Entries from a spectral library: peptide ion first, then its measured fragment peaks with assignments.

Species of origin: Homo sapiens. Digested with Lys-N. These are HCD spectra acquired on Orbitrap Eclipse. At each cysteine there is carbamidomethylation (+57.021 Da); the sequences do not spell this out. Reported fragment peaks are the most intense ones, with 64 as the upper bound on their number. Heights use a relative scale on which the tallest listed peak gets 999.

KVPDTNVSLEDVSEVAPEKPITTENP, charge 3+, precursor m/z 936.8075
129.1019,811
196.0607,211
212.1031,173 (y2-H2O)
213.0867,355 (y2-NH3)
217.0812,195 (internal-DT)
228.1701,168 (b2)
229.0145,352
229.0466,235
230.1133,410 (y2)
355.1964,274 (internal-PEK)
428.1824,129
506.2570,244 (y9-NH3^2)
527.2471,169 (internal-PDTNV)
542.2823,188 (b10^2)
565.3273,175
599.8011,375 (b11^2)
635.3392,152
636.3691,140
649.3394,218 (b12^2)
656.3275,209 (y6-H2O)
666.3793,193 (internal-PEKPIT)
683.8549,215 (b13-H2O^2)
692.8485,252 (b13^2)
748.3667,236 (b14-H2O^2)
749.4197,156
754.4038,405 (b7)
757.3749,327 (b14^2)
771.4001,137 (y7)
784.4091,149
806.9014,183 (b15^2)
816.0460,134
837.8002,175
841.4469,145 (b8)
856.4158,156
868.4544,140
878.4705,164
896.4708,404
897.4627,189
899.4680,147 (y8)
949.5078,154
954.5292,214 (b9)
967.5043,246
971.4325,219
1010.5013,616 (y9-H2O)
1070.4982,186
1081.5487,308
1083.5679,238 (b10)
1108.5480,217 (y10-NH3)
1125.0906,186
1125.5793,999 (y10)
1179.5758,142 (y11-NH3)
1180.6042,146 (b11-H2O)
1196.6132,300 (y11)
1198.5868,601 (b11)
1234.5845,148
1290.6477,174
1297.6760,299 (b12)
1347.2087,202
1347.6838,418
1367.6848,138 (b13-NH3)
1513.7601,288 (b14)
1514.7445,148
1612.8154,245 (b15)
1683.8364,506 (b16)
ID confidence: 99%

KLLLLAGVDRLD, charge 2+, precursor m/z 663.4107
120.0807,587
129.1020,999
129.1133,60 (Imm-R)
132.1020,48
136.0756,360
156.0760,58
159.0918,38
169.1700,36
173.1286,101
183.1487,90
197.1653,203
201.1233,60
211.1439,44
215.1386,49
223.1079,104
224.1760,55 (b2-H2O)
226.1187,42
227.1756,45
229.0103,67
229.0406,125
235.1089,46
242.1866,97 (b2)
317.9655,34
355.2699,97 (b3)
367.1732,45
403.2263,70 (y3)
411.2898,44
440.3580,76 (a4)
468.3517,94 (b4)
470.7686,34
531.2694,39
580.3088,47
581.4403,74 (b5)
617.3268,38 (y5)
644.3491,118
659.3416,38
674.3464,198 (y6)
686.3605,48
728.8845,46
732.3601,44
745.3812,526 (y7)
749.3746,57
763.3812,44
765.3991,53
780.3917,42
791.4243,81
797.3889,55
802.4255,51
837.2989,54
858.4633,414 (y8)
860.4324,58
862.4382,61
868.3693,63
875.4299,49
883.9537,70
961.5118,92
971.5505,313 (y9)
1007.4855,104
1008.5072,81
1061.5173,64
1084.6262,340 (y10)
1190.5439,74
1197.7245,119 (y11)
1325.6157,46
ID confidence: 99%

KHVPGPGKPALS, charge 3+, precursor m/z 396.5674
120.0805,30
129.0897,36
129.1021,999
141.1022,40
155.0811,25
169.0973,50
175.1188,93
183.1490,294
209.1403,40
211.1434,116
219.1341,28 (y2)
229.0301,104
231.1238,71
237.1336,50
249.1342,41 (b2-NH3)
260.1496,86
261.9723,39
265.1292,57
266.1599,44 (b2)
268.6805,141
282.1791,31
283.1772,52
303.2132,105
326.1899,26 (y7-H2O^2)
330.6941,42
335.2003,72 (y7^2)
347.2193,63 (b3-H2O)
348.2040,75 (b3-NH3)
352.2209,185
365.2278,213 (b3)
387.2221,62 (y4)
412.2340,31 (y9^2)
420.2318,29
422.2596,33
432.2547,28
437.2505,38
452.2905,35
455.2518,28
464.2474,57
473.2521,266
485.2845,29 (b10^2)
502.2731,37 (b5-NH3)
519.2902,234
535.3258,39
536.3475,38
541.8200,26 (b11^2)
564.3480,36
572.3441,55 (y6)
593.3719,31
605.3403,84
607.3575,28
621.3716,38
634.3111,156
669.3950,34 (y7)
717.3417,39
718.4227,65
726.4211,32 (y8)
735.3605,402
737.3782,31
737.5577,24
823.4792,25 (y9)
830.4356,30
848.4480,150
872.5002,24
ID confidence: 99%